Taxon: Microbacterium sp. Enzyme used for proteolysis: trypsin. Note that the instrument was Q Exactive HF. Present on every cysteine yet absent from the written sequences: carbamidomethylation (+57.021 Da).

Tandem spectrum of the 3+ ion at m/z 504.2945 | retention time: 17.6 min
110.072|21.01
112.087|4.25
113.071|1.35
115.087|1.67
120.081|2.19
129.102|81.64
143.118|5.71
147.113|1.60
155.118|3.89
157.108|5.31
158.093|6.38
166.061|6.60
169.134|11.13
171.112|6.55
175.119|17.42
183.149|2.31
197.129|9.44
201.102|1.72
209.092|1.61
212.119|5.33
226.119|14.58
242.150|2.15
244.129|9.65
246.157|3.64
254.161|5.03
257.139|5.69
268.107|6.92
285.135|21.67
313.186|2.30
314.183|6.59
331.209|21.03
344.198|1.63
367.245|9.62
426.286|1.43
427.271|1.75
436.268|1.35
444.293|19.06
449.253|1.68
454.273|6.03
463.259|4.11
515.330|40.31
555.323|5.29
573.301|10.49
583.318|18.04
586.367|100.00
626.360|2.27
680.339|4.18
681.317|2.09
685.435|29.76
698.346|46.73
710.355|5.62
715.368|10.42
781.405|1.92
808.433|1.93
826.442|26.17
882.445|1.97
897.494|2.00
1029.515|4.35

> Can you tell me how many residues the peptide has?
Residue count: 14.

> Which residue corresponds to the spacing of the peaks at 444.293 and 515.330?
The match is alanine (A): gap 71.037, residue mass 71.037.

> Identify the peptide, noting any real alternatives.
RPLSEDKVAAIGVR 99%

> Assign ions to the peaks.
586.367 is y6+ | 698.346 is b6+ | 515.330 is y5+ | 685.435 is y7+ | 826.442 is b7+ | 331.209 is y3+ | 444.293 is y4+ | 583.318 is b5+ | 175.119 is y1+ | 244.129 is internal DK | 367.245 is b3+ | 314.183 is y3-NH3+ | 171.112 is internal VA | 158.093 is y1-NH3+ | 454.273 is b4+ | 143.118 is internal VA-CO | 157.108 is y1-H2O+ | 555.323 is a5+ | 254.161 is b2+ | 112.087 is imm. R-NH3 | 680.339 is b6-H2O+ | 463.259 is b8++ | 313.186 is internal AAIG | 242.150 is internal VAA | 681.317 is b6-NH3+ | 808.433 is b7-H2O+ | 427.271 is y4-NH3+ | 426.286 is y4-H2O+ | 436.268 is b4-H2O+
Probably mixed in: FHPVFTAHPTEAR, 3+, precursor 503.92. Ions: 246.157 is y2+ | 285.135 is b2+ | 573.301 is y5+ | 710.355 is y6+ | 882.445 is y8+ | 1029.515 is y9+